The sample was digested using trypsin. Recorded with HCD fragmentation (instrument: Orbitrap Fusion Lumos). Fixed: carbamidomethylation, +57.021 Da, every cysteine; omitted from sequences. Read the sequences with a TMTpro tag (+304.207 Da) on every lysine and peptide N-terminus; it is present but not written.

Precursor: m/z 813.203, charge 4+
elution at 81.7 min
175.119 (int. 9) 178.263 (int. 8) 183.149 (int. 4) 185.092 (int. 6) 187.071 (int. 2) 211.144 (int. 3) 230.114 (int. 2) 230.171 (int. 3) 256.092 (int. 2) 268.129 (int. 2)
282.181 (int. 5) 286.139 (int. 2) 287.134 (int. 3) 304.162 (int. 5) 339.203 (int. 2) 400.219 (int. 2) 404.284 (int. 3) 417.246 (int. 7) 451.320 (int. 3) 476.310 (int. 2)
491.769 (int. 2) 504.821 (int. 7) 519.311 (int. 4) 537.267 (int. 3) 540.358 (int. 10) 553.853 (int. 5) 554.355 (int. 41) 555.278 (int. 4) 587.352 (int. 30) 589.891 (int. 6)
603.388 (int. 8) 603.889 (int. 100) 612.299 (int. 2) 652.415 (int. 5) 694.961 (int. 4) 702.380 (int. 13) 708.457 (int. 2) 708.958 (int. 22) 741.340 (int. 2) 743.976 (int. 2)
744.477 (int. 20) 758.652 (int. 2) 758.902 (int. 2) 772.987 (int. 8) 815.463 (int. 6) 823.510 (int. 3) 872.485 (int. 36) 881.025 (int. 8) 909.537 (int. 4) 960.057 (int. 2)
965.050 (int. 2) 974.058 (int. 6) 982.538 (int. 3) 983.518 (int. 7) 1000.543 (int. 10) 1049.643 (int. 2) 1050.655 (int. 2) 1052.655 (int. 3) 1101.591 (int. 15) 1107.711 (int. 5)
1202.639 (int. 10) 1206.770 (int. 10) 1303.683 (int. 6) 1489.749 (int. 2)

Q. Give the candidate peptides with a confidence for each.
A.
* VDKGVVPLAGTDGETTTQGLDGLLER (very strong, 99%)

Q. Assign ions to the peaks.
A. 175.119 = y1 | 304.162 = y2 | 417.246 = y3 | 587.352 = y5 | 702.380 = y6 | 815.463 = y7 | 872.485 = y8 | 1000.543 = y9 | 1101.591 = y10 | 1202.639 = y11 | 1303.683 = y12 | 1489.749 = y14 | 404.284 = b1 | 519.311 = b2 | 476.310 = b3²⁺ | 504.821 = b4²⁺ | 1107.711 = b5 | 554.355 = b5²⁺ | 1206.770 = b6 | 603.889 = b6²⁺ | 652.415 = b7²⁺ | 708.958 = b8²⁺ | 744.477 = b9²⁺ | 772.987 = b10²⁺ | 823.510 = b11²⁺ | 881.025 = b12²⁺ | 909.537 = b13²⁺ | 974.058 = b14²⁺ | 287.134 = y2-NH3 | 400.219 = y3-NH3 | 982.538 = y9-H2O | 983.518 = y9-NH3 | 491.769 = y9-H2O²⁺ | 965.050 = b14-H2O²⁺ | 183.149 = internal PL-CO | 187.071 = internal GE | 211.144 = internal PL | 230.114 = internal TQ | 282.181 = internal PLA | 286.139 = internal GLD | 339.203 = internal PLAG | 555.278 = internal PLAGTD

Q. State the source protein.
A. Fructose-bisphosphate aldolase C (Aldoc, P05063), residues 109 to 134.

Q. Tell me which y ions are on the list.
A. y1, y2, y3, y5, y6, y7, y8, y9, y10, y11, y12 and y14.

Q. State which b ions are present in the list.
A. b1, b2, b3, b4, b5, b6, b7, b8, b9, b10, b11, b12, b13 and b14.